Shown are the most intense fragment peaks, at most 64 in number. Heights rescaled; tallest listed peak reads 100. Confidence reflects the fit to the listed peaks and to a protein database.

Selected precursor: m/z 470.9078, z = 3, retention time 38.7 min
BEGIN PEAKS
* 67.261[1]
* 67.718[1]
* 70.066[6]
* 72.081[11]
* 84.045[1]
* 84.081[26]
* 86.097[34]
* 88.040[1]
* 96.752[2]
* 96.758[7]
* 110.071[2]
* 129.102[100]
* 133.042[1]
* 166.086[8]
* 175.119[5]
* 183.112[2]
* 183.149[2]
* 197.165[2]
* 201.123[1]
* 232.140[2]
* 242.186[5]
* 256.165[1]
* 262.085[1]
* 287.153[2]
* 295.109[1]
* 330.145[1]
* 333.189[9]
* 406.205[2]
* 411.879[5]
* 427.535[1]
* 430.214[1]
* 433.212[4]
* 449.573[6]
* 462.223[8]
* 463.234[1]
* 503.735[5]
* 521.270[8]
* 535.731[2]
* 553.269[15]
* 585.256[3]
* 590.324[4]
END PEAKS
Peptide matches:
1) LKVM(ox)M(ox)ADKETGR - 0.99
Chemical formula: C57H103N17O20S2
Calculated mass: 1409.7007 Da
Precursor mass error: +0.6 ppm
Cleavages seen: 8 of 11
Fragment annotation: 175.119 -> y1, 232.140 -> y2, 333.189 -> y3, 462.223 -> y4, 590.324 -> y5, 535.731 -> y9++, 585.256 -> y10++, 433.212 -> y11+++, 242.186 -> b2, 287.153 -> y5-NH3++, 503.735 -> y9-CH4SO++, 553.269 -> y10-CH4SO++, 449.573 -> p-CH4SO+++, 72.081 -> Imm-V, 84.045 -> Imm-E-H2O, 84.081 -> Imm-K-NH3, 86.097 -> Imm-L/I, 88.040 -> Imm-D

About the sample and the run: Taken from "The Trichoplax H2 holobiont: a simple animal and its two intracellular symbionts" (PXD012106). Species of origin: Trichoplax sp. H2. Recorded for this sample: material: whole animals. The proteins underwent trypsin digestion. The instrument in this experiment was Q Exactive; ions were fragmented by HCD.